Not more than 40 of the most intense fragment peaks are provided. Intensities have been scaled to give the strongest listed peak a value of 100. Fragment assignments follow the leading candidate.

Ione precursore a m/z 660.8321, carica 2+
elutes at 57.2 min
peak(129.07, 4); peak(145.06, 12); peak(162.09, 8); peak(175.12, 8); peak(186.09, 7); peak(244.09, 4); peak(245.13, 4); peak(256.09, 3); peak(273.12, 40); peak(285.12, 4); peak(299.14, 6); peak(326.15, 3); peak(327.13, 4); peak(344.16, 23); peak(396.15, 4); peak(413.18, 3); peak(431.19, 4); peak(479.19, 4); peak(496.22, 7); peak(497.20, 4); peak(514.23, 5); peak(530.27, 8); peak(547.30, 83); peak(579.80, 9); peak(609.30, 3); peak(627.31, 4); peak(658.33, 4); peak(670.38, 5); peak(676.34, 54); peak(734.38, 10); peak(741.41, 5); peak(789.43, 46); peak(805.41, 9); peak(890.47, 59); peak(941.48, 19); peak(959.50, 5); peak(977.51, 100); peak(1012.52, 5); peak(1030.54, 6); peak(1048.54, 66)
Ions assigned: b2 at 145.06, y1 at 175.12, internal GQ at 186.09, a3 at 245.13, b3-NH3 at 256.09, b3 at 273.12, b4-H2O at 326.15, b4-NH3 at 327.13, b4 at 344.16, b5-H2O at 413.18, b5 at 431.19, b6-H2O at 514.23, y4-NH3 at 530.27, y4 at 547.30, y10-H2O^2 at 579.80, b7-H2O at 627.31, y5-H2O at 658.33, y5 at 676.34, y6 at 789.43, y7 at 890.47, y8-H2O at 959.50, y8 at 977.51, y9-H2O at 1030.54, y9 at 1048.54
Best candidate: SGQASTIEPFQR - 0.99
Modified residues: none
Formula: C56H89N17O20
Calculated mass: 1319.6470 Da
Precursor mass error: +2.0 ppm
Intensity explained: 85%
Protein: Probable chromosome partitioning protein ParA (parA, Q1LVD4)
Species: Mycobacterium tuberculosis
Observed mass: 1319.650 Da
Stretches of unproven order: S1-G2, P9-Q11

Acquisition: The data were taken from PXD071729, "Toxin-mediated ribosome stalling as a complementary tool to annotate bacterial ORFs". Sample organism: Mycobacterium tuberculosis H37Rv. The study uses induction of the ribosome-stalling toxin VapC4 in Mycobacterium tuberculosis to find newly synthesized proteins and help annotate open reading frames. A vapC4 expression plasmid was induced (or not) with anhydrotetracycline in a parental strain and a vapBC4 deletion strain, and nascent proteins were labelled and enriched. Peptides were produced with trypsin as the protease. Analysis was carried out on Orbitrap Eclipse.